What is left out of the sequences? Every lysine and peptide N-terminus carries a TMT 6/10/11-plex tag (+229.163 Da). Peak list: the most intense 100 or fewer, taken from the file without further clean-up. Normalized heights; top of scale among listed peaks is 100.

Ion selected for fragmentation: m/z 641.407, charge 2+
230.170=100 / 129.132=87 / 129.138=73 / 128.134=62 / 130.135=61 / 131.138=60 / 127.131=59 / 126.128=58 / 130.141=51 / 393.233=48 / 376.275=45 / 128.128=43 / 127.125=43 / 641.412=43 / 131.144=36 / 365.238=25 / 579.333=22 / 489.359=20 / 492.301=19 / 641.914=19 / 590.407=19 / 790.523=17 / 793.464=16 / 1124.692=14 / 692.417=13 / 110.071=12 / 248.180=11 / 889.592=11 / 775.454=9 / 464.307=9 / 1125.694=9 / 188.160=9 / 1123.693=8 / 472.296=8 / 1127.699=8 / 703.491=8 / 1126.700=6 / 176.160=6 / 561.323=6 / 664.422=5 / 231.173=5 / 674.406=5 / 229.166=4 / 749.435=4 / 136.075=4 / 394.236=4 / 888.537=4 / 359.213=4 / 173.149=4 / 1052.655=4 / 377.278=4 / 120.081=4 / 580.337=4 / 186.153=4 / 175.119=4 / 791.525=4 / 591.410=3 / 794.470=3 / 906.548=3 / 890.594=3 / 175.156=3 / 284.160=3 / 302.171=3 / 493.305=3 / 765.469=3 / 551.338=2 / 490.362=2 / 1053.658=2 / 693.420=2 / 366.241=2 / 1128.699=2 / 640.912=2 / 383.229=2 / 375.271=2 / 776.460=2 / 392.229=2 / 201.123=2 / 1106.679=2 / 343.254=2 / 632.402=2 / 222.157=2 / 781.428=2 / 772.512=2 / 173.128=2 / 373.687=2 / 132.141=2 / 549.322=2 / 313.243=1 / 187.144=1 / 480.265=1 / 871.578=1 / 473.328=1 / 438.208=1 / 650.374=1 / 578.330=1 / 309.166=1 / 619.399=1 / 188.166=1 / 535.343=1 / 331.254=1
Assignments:
376.28  y1 +K
489.36  y2 +I
590.41  y3 +T
703.49  y4 +L
790.52  y5 +S
889.59  y6 +V
393.23  b1 +Y
492.30  b2 +V
579.33  b3 +S
692.42  b4 +L
793.46  b5 +T
906.55  b6 +I
772.51  y5-H2O
871.58  y6-H2O
561.32  b3-H2O
674.41  b4-H2O
775.45  b5-H2O
888.54  b6-H2O
365.24  a1
464.31  a2
551.34  a3
664.42  a4
765.47  a5
632.40  p-H2O++
641.41  p++
173.13  int SL-CO
201.12  int SL
284.16  int SLT-H2O
302.17  int SLT
136.08  Imm-Y
230.17  tag ion
126.13  reporter ion
127.13  reporter ion
127.13  reporter ion
128.13  reporter ion
128.13  reporter ion
129.13  reporter ion
129.14  reporter ion
130.14  reporter ion
130.14  reporter ion
131.14  reporter ion
131.14  reporter ion
132.14  reporter ion isotope
231.17  tag ion isotope
366.24  a1 isotope
377.28  y1 isotope
394.24  b1 isotope
490.36  y2 isotope
493.31  b2 isotope
580.34  b3 isotope
591.41  y3 isotope
641.91  p++ isotope
693.42  b4 isotope
776.46  b5-H2O isotope
791.53  y5 isotope
794.47  b5 isotope
890.59  y6 isotope
Candidate: YVSLTIK
Conf.: 0.99
Alternative assignments: none close
Monoisotopic mass: 1280.8110 Da
Explained intensity: 88%
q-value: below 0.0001

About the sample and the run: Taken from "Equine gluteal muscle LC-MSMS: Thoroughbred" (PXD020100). In terms of species, the sample is from Equus caballus. Sample details: strain: Thoroughbred; material: gluteus medius muscle; mixed groups: 5 RER-susceptible and 5 control horses in one TMT11 multiplex. Enzymatic digestion was performed using trypsin. Instrument for these spectra: Q Exactive HF.